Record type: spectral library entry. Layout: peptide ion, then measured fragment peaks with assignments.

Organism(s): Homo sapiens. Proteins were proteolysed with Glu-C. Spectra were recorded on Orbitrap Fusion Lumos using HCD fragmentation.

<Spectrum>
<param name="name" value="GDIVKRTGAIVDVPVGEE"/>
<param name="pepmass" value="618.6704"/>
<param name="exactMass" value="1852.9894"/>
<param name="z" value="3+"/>
<productMz>148.061 613.349 662.884 129.102 200.140 178.252 187.072 259.093 1324.759 228.135 130.050 299.172 484.252 136.076 169.134 711.411 661.877 197.129 1225.690 383.193 254.150 648.887 159.077 530.247 286.140 241.082 760.945 207.113 334.125 316.114 178.262 789.454 555.835 844.479 120.081 804.439 240.134 997.435 169.097 660.358 235.108 940.558 398.241 110.071 740.423 306.145 653.883 355.198 245.113 1002.440 747.442 604.348 783.411 159.092 739.919 235.093 1011.597 854.480 141.102 183.149 640.871 606.344 830.460 141.066</productMz>
<relInt>999 861 804 533 473 418 347 346 323 307 288 254 251 250 243 237 220 188 187 179 169 166 160 156 152 146 146 142 136 134 127 124 121 115 115 105 102 97 97 96 92 91 89 87 82 80 79 78 78 77 76 75 75 74 74 73 70 67 67 65 64 63 63 62</relInt>
<ann>"y1" "b12^2+" "b13^2+" "" "" "" "internal GE" "y2-18" "b13" "" "y1-18" "" "" "" "internal VP-28" "b14^2+" "" "internal VP" "b12" "internal PVGE" "internal PVG" "" "internal TG" "y5" "b3" "" "b15^2+" "" "y3" "y3-18" "" "b16^2+" "b11^2+" "" "" "" "" "" "" "" "" "" "" "" "" "" "b13-18^2+" "" "" "" "" "b12-18^2+" "" "" "" "" "b10" "" "" "" "" "" "" "internal TG-18"</ann>
</Spectrum>
Est. probability: 0.99

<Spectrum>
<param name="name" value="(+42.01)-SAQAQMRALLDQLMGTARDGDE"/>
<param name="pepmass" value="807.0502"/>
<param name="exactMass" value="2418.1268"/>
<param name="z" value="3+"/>
<productMz>820.344 951.385 999.505 1227.616 886.422 1355.673 1112.590 329.146 1064.468 178.257 129.102 763.322 148.061 200.103 662.275 357.177 500.256 400.184 244.093 183.077 734.884 408.196 231.098 828.440 203.103 1046.005 443.715 802.333 219.098 136.076 933.377 1307.553 1468.756 804.328 591.238 956.501 242.150 815.385 229.119 993.009 556.797 673.289 1010.493 120.081 1027.535 1110.567 1191.299 700.382 1033.877 899.480 1175.501 1001.975 1136.545 971.517 1440.780 1051.021 946.454 697.398 1114.259 1157.936 130.050 833.436 659.282 1193.535</productMz>
<relInt>999 822 460 288 250 245 234 207 205 198 184 180 168 142 139 138 136 132 129 123 121 119 112 111 108 106 100 95 91 90 86 85 79 78 75 71 70 70 69 68 67 66 64 61 60 58 57 53 51 51 50 49 48 47 47 44 44 44 42 41 41 41 39 39</relInt>
<ann>"y8" "y9" "b9" "b11" "b8" "b12" "b10" "b3" "y10" "" "" "y7" "y1" "internal AQ" "y6" "internal LDQ" "b9^2+" "b4" "internal DQ" "b2-18" "b13^2+" "b7^2+" "" "" "" "y19^2+" "b8^2+" "y8-18" "" "" "y9-18" "y12" "b13" "" "y5" "" "internal QL" "b7" "internal LD" "b18^2+" "b10^2+" "" "y18^2+" "" "" "" "" "" "" "" "y11-17" "y18-17^2+" "b21^2+" "a9" "" "" "y17^2+" "" "" "" "b1" "" "b6" ""</ann>
</Spectrum>
Est. probability: 0.99

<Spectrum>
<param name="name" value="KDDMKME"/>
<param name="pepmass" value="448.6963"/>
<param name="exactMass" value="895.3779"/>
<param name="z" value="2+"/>
<productMz>129.103 84.081 104.053 148.061 86.097 226.156 279.102 260.144 441.186 342.131 130.050 101.108 514.337 440.687 619.297 407.197 770.293 490.199 102.055 622.242 359.157 769.296 354.251 106.049 289.188 618.294 244.130 577.377 84.045 215.122 367.162 257.198 604.231 640.416 329.160 539.241 358.652 227.103 337.673 257.672 226.119 358.154 183.150 414.200 231.062 376.171 199.108 540.237 621.239 161.093 713.455 507.220 362.103 425.289 171.113 375.171 85.065 800.501 655.265 654.268 464.802 110.072 712.953 130.100</productMz>
<relInt>999 847 173 166 140 85 54 54 50 45 45 41 37 36 35 35 35 33 33 32 32 32 30 30 30 26 26 24 22 22 22 21 20 20 20 20 19 19 19 19 18 18 16 16 16 16 16 15 15 15 15 15 14 14 14 14 14 14 13 13 13 13 13 12</relInt>
<ann>"" "K-17 immonium" "M immonium" "y1" "" "" "y2" "" "" "b3-17" "y1-18" "a1" "" "" "" "y3" "" "b4" "E immonium" "" "b3" "" "" "" "" "b5" "b2" "" "E-18 immonium" "" "" "" "" "" "" "" "" "b2-17" "" "" "b2-18" "" "" "" "" "" "" "" "" "" "" "" "" "" "" "b6^2+" "" "" "" "" "" "" "" ""</ann>
</Spectrum>
Est. probability: 0.99